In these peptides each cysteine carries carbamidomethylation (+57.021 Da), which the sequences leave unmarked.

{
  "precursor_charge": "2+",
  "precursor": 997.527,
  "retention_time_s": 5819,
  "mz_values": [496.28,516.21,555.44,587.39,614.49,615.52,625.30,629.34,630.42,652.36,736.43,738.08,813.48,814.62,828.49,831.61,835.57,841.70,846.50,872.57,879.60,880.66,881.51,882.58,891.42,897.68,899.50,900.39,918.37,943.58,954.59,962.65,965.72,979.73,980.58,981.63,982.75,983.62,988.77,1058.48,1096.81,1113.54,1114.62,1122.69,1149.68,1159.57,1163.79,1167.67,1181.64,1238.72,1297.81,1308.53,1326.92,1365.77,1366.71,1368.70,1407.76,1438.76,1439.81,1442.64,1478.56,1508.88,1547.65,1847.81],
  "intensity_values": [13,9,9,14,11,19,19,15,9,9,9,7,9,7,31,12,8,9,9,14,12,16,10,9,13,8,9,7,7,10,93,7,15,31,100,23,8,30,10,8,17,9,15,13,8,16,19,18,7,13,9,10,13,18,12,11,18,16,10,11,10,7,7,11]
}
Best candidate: VLPLEALVTDAGEVTEM[+15.9949]GK[+6.0201] (prob. 0.90)
Calculated monoisotopic mass: 1993.0385 Da; Explained intensity: 16%; Bond coverage: 9 of 18; Protein's organism: Mus musculus; Neutral mass: 1993.039 Da; Order taken from the database: V1-L2, P3-E5, A6-L7, G12-V14, E16-K19
Marked peaks:
b14: 1407.76
y11: 1159.57
y8: 872.57
y5: 587.39
y17++: 891.42
b11: 1122.69
y14: 1442.64
p-H2O++: 988.77
y9: 943.58
b7: 736.43
y10: 1058.48
b8: 835.57
b15: 1508.88

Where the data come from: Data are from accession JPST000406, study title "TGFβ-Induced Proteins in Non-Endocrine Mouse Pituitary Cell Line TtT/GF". Source organism: Mus musculus. Proteolytic enzyme: trypsin. The instrument in this experiment was LTQ Orbitrap. Fragments were measured at unit resolution, so match them within 0.5 m/z.